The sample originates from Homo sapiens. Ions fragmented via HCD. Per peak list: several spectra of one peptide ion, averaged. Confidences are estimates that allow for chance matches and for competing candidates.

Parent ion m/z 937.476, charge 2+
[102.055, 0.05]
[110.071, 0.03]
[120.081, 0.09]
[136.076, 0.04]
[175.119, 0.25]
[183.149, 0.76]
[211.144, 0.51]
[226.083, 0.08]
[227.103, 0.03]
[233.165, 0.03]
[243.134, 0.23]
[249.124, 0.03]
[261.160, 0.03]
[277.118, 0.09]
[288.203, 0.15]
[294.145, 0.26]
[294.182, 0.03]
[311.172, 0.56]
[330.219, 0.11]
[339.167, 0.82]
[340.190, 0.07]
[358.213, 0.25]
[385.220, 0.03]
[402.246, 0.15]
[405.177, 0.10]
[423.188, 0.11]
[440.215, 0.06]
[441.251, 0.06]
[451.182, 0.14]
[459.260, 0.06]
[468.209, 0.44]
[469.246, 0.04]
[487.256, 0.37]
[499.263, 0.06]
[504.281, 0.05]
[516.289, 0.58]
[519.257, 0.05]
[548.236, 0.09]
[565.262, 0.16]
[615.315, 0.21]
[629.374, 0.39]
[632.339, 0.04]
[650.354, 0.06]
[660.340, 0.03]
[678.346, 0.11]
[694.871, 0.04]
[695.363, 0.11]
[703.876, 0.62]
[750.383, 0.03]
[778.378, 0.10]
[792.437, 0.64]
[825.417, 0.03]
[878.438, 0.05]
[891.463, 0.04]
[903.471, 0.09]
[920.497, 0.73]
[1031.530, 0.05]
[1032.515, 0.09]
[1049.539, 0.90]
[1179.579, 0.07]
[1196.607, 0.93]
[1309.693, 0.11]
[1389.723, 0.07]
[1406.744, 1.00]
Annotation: 175.119 = y1 +R; 288.203 = y2 +L; 402.246 = y3 +N; 516.289 = y4 +N; 629.374 = y5 +I; 792.437 = y6 +Y; 920.497 = y7 +Q; 1049.539 = y8 +E; 1196.607 = y9 +F; 1309.693 = y10 +L; 1406.744 = y11 +P; 703.876 = y11²⁺; 226.083 = b2 +Q[Gln->pyro-Glu]N; 339.167 = b3 +L; 468.209 = b4 +E; 565.262 = b5 +P; 678.346 = b6 +L; 825.417 = b7 +F; 385.220 = y3-NH3; 499.263 = y4-NH3; 903.471 = y7-NH3; 1031.530 = y8-H2O; 1032.515 = y8-NH3; 1179.579 = y9-NH3; 1389.723 = y11-NH3; 694.871 = y11-H2O²⁺; 695.363 = y11-NH3²⁺; 451.182 = b4-NH3; 548.236 = b5-NH3; 660.340 = b6-H2O; 311.172 = a3; 440.215 = a4; 650.354 = a6; 183.149 = internal PL-CO; 211.144 = internal PL; 227.103 = internal EP; 233.165 = internal LF-CO; 243.134 = internal LE; 249.124 = internal FE-CO; 261.160 = internal LF; 277.118 = internal FE; 340.190 = internal LEP; 358.213 = internal PLF; 405.177 = internal FEQ; 487.256 = internal EPLF; 519.257 = internal QYIN; 615.315 = internal PLFEQ; 778.378 = internal PLFEQY; 102.055 = imm(E); 120.081 = imm(F); 136.076 = imm(Y)
Match: Q[Gln->pyro-Glu]NLEPLFEQYINNLR, 99%
Matched intensity: 93%